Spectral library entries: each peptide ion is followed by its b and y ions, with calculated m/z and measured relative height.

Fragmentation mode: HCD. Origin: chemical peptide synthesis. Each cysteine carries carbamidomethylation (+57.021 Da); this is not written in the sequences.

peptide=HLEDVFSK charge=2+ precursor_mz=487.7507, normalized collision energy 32
147.1128	46	y1
234.1448	92	y2
251.1503	100	b2
380.1928	9	b3
381.2133	45	y3
414.6980	2	b7++
480.2816	35	y4
495.2198	71	b4
594.2882	93	b5
595.3086	26	y5
724.3512	76	y6
741.3566	40	b6
828.3887	12	b7
837.4352	72	y7

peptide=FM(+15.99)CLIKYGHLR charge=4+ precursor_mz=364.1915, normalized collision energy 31
175.1190	30	y1
213.1346	22	y3++
241.6453	11	y4++
288.2030	37	y2
295.1111	12	b2
323.1770	30	y5++
333.8748	3	y8+++
387.2183	58	y9+++
387.2245	58	y6++
425.2619	17	y3
436.2301	7	y10+++
443.7665	32	y7++
455.1418	17	b3
482.2834	72	y4
500.3085	24	y8++
580.3239	25	y9++
645.3467	100	y5
773.4417	28	y6
886.5258	6	y7

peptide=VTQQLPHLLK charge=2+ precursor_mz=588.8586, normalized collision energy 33
147.1128	91	y1
201.1234	36	b2
260.1969	30	y2
329.1819	11	b3
373.2809	15	y3
510.3398	15	y4
539.3244	20	y9++
570.3246	20	b5
607.3926	100	y5
720.4767	30	y6
848.5353	24	y7
976.5938	20	y8

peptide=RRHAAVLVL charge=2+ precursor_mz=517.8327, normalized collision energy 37
132.1019	5	y1
231.1703	14	y2
261.1564	5	b4++
296.6750	28	b5++
313.2095	6	b2
346.2092	67	b6++
402.7512	100	b7++
450.2684	1	b3
452.2854	24	b8++
592.3427	5	b5
691.4111	18	b6
722.4559	2	y7
804.4951	17	b7
878.5571	2	y8
903.5635	2	b8

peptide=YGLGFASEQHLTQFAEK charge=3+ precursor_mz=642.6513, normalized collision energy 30
147.1128	24	y1
221.0921	48	b2
276.1554	9	y2
334.1761	5	b3
347.1925	13	y3
487.2587	5	y8++
494.2609	11	y4
622.3195	5	y5
659.3253	26	y11++
694.8439	34	y12++
723.3672	17	y6
768.3781	24	y13++
796.8888	100	y14++
836.4512	14	y7
853.4308	20	y15++
881.9416	36	y16++
973.5101	17	y8
1317.6433	7	y11

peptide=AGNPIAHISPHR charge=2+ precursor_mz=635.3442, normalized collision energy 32
129.0659	15	b2
175.1190	56	y1
243.1088	28	b3
340.1616	21	b4
409.2250	41	y7++
409.2306	41	y3
496.2627	45	y4
514.2934	100	y9++
609.3467	33	y5
661.3416	16	b7
746.4056	100	y6
774.4257	19	b8
817.4427	68	y7
1027.5796	27	y9

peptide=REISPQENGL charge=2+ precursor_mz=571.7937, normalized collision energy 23
132.1019	7	y1
189.1234	23	y2
303.1663	19	y3
356.1928	8	b6++
399.2350	37	b3
420.7141	21	b7++
432.2089	9	y4
477.7356	14	b8++
486.2671	100	b4
506.2463	75	b9++
657.3203	36	y6
711.3784	87	b6
744.3522	12	y7
840.4210	65	b7
857.4363	8	y8
954.4639	31	b8
1011.4854	18	b9

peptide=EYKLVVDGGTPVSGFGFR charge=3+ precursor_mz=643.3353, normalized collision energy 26
175.1190	5	y1
293.1132	2	b2
335.6690	2	y6++
379.2088	4	y3
433.7296	100	y8++
481.2531	3	b9++
484.2534	6	y9++
526.2772	4	y4
531.7769	4	b10++
534.2922	4	b4
583.2987	18	y5
633.3607	6	b5
670.3307	58	y6
732.4291	2	b6
769.3992	15	y7
775.3985	2	b15++
818.4463	2	y16++
847.4560	5	b7
866.4519	65	y8
961.4989	8	b9
1062.5466	15	b10

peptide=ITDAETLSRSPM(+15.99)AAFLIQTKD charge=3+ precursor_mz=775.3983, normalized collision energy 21
215.1390	46	b2
262.1397	6	y2
330.1660	18	b3
363.1874	15	y3
401.2031	20	b4
491.2460	16	y4
494.2589	7	b9++
530.2457	39	b5
537.7749	9	b10++
604.3301	21	y5
625.8261	51	y11++
631.2933	20	b6
659.8190	11	b12++
669.3421	13	y12++
695.3376	23	b13++
717.4141	17	y6
730.8561	43	b14++
744.3774	20	b7
747.3927	40	y13++
790.9087	84	y14++
804.3903	32	b15++
847.4507	41	y15++
860.9324	31	b16++
864.4825	35	y7
897.9745	100	y16++
917.4744	23	b17++
935.5197	13	y8
962.4958	58	y17++
981.5037	13	b18++
987.5106	12	b9
998.0144	27	y18++
1006.5568	7	y9
1032.0275	18	b19++
1055.5278	96	y19++
1074.5426	26	b10
1096.0750	7	b20++
1106.0518	33	y20++
1250.6449	9	y11

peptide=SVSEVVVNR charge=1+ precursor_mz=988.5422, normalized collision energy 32
175.1190	93	y1
187.1077	16	b2
274.1397	10	b3
289.1619	22	y2
388.2303	21	y3
403.1823	76	b4
487.2987	17	y4
502.2508	100	b5
586.3671	88	y5
601.3192	54	b6
700.3876	9	b7

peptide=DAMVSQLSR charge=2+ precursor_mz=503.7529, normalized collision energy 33
175.1190	13	y1
187.0713	20	b2
262.1510	7	y2
318.1118	19	b3
345.2007	1	y6++
375.2350	6	y3
410.7209	1	y7++
417.1802	2	b4
503.2936	55	y4
590.3256	100	y5
689.3940	64	y6
820.4346	23	y7

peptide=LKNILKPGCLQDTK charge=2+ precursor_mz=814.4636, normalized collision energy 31
147.1128	5	y1
242.1863	17	b2
248.1605	22	y2
356.2292	18	b3
363.1874	6	y3
469.3133	24	b4
491.2460	4	y4
582.3973	17	b5
690.8870	4	b12++
693.8741	19	y12++
710.4923	16	b6
757.9216	7	y13++
764.3607	3	y6
821.3822	5	y7
918.4349	100	y8
1046.5299	33	y9
1159.6140	24	y10
1265.7399	3	b11
1272.6980	7	y11
1380.7667	10	b12
1386.7410	10	y12

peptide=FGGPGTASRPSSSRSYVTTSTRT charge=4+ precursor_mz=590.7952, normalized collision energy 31
205.0972	18	b2
262.1186	8	b3
359.1714	1	b4
416.1928	1	b5
464.2463	1	y4
510.5900	1	y14+++
517.2405	1	b6
562.6237	1	y15+++
565.2940	1	y5
586.3069	4	y10++
591.6344	4	y16+++
615.3134	14	y17+++
648.9960	11	y18+++
661.9888	3	b20+++
666.3417	1	y6
668.0031	37	y19+++
673.3340	1	b14++
673.3389	1	y12++
695.6714	1	b21+++
700.3541	35	y20+++
719.3612	54	y21+++
738.3683	100	y22+++
765.3813	3	y14++
1015.4955	1	b11
1015.5055	1	y9

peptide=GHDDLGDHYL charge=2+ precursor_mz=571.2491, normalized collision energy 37
132.1019	10	y1
195.0876	100	b2
295.1652	17	y2
310.1146	28	b3
424.1701	9	b8++
425.1415	30	b4
432.2242	11	y3
538.2256	25	b5
710.2740	62	b7
847.3329	9	b8